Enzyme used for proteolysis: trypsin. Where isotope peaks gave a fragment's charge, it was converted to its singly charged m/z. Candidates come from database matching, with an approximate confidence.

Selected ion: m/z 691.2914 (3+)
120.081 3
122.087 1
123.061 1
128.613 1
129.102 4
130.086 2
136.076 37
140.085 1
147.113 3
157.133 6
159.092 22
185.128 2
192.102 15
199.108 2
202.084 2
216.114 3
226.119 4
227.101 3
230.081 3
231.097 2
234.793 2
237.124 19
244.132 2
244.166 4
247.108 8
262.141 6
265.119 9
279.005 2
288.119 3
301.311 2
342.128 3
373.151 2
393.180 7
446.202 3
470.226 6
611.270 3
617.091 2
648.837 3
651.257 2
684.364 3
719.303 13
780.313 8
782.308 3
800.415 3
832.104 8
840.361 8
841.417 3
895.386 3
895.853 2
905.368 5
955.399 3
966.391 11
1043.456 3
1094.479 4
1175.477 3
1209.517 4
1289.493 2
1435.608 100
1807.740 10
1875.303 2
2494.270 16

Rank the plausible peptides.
{"YTEGWPEDKWEEEMDK": 0.99}

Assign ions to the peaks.
1435.608 -> y11; 136.076 -> imm. Y; 159.092 -> imm. W; 237.124 -> a2; 966.391 -> y7; 1807.740 -> y14; 265.119 -> b2; 780.313 -> y6; 840.361 -> b13++; 247.108 -> b2-H2O; 393.180 -> y3; 262.141 -> y2; 470.226 -> internal PEDK; 129.102 -> y1-H2O; 1094.479 -> y8; 1209.517 -> y9; 895.386 -> y14-H2O++; 147.113 -> y1; 227.101 -> internal PE; 288.119 -> internal TEG; 342.128 -> internal PED; 244.132 -> y2-H2O; 651.257 -> y5; 895.853 -> y14-NH3++; 231.097 -> internal TE; 199.108 -> internal PE-CO; 373.151 -> internal EGW; 130.086 -> y1-NH3; 123.061 -> y2-NH3++

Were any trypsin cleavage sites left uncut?
1, C-terminal to K9.

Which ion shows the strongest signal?
m/z 1435.608 is assigned as y11, that is, the last 11 residues (PEDKWEEEMDK), charge 1+.